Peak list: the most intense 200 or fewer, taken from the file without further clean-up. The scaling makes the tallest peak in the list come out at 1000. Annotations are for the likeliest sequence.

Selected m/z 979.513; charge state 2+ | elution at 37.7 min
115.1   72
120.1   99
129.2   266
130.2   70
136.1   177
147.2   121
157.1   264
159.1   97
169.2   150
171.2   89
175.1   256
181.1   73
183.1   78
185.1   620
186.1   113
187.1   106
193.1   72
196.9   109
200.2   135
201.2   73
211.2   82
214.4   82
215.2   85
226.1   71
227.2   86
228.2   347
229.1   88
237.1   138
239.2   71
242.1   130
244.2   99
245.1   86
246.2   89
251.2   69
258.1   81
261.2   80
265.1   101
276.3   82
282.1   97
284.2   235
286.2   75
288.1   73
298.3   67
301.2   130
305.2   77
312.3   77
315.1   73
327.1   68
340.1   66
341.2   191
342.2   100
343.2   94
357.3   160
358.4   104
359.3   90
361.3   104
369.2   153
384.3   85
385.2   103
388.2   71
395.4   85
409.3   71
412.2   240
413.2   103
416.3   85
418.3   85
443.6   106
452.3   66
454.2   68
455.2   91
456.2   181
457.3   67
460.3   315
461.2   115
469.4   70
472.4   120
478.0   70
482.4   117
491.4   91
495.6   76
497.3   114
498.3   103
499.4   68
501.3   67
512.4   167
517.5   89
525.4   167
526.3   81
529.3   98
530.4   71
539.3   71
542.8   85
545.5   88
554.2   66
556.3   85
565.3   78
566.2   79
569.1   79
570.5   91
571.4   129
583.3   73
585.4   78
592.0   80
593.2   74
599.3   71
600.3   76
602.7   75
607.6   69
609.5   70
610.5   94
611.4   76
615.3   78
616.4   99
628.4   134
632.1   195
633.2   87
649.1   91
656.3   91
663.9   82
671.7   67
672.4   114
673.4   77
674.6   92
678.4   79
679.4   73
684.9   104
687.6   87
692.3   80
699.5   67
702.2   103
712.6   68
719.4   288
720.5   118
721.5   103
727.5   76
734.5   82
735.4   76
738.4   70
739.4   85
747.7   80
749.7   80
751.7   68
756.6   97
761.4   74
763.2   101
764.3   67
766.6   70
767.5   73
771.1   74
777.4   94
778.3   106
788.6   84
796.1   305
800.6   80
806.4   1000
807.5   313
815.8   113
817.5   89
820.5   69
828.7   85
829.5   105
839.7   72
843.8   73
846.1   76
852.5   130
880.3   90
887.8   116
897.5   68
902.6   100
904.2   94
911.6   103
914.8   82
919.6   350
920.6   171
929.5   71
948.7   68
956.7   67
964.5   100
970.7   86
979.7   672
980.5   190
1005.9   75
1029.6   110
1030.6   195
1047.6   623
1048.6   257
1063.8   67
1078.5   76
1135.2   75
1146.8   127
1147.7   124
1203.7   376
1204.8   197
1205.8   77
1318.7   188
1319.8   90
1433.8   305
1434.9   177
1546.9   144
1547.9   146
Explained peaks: 175.1 [y1], 246.2 [y2], 460.3 [y4], 719.4 [y7], 806.4 [y8], 919.6 [y9], 1047.6 [y10], 1203.7 [y12], 1318.7 [y13], 1433.8 [y14], 1546.9 [y15], 185.1 [b2], 284.2 [b3], 412.2 [b4], 525.4 [b5], 911.6 [b9], 228.2 [y2-H2O], 615.3 [y6-NH3], 1029.6 [y10-H2O], 738.4 [b7-NH3], 384.3 [a4], 727.5 [a7], 157.1 [a2 or y1-H2O], 970.7 [prec-H2O 2+], 461.2 [y4 isotope], 720.5 [y7 isotope], 807.5 [y8 isotope], 920.6 [y9 isotope], 1048.6 [y10 isotope], 1204.8 [y12 isotope], 1319.8 [y13 isotope], 1434.9 [y14 isotope], 1547.9 [y15 isotope]
Best hit: AIVQLDDGVQISSGDTLAR (prob. 99%)
PTMs: none
Molecular formula: C82H140N24O31
Calculated mass: 1957.0116 Da
Explained intensity: 33%
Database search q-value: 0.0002
Source protein: DNA-directed RNA polymerase subunit beta' (rpoC, P57145)
Protein positions: 1105-1123
Observed mass: 1957.011 Da

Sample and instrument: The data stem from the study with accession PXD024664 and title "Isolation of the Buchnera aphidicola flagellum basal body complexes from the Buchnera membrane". Origin (species): Buchnera aphidicola str. APS (Acyrthosiphon pisum). Experimental condition: strain: APS (symbiont of Acyrthosiphon pisum); material: Buchnera cells isolated from pea aphids; host: Acyrthosiphon pisum line LSR1, 4th instar. Digestion enzyme: trypsin. The data come from Orbitrap Fusion. The fragment scans are low resolution (about ±0.5 m/z).